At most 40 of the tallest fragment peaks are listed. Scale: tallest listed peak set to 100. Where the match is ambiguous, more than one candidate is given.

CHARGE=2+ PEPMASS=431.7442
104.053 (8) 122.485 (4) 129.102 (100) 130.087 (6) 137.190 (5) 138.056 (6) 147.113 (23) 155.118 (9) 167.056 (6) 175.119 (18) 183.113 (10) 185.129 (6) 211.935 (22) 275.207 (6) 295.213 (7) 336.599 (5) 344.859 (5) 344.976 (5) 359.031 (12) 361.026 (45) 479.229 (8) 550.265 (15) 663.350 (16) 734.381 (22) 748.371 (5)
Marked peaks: y1 = 147.113, y4 = 479.229, y5 = 550.265, y6 = 663.350, y7 = 734.381, y1-H2O = 129.102, y1-NH3 = 130.087, b2-NH3 = 183.113, b3-H2O = 295.213, imm M = 104.053
Suggested sequence: KAIASNMK (prob. 0.99)
Theoretical neutral mass: 861.4742 Da
Precursor mass error: -0.4 ppm
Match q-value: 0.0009
From protein: Lipoamide acyltransferase component of branched-chain alpha-keto acid dehydrogenase complex (bfmBB, P37942)
Location: 204-211
Order taken from the database: S5-M7

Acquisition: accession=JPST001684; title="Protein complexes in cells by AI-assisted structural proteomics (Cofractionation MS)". The analysed material came from Bacillus subtilis subsp. subtilis str. 168. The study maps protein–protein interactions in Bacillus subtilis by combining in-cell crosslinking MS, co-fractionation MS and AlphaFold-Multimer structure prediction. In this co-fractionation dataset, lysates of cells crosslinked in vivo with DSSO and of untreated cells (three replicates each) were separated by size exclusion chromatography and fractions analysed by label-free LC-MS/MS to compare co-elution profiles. Sample details: strain: 168. The peptides result from digestion with trypsin. Run on Q Exactive.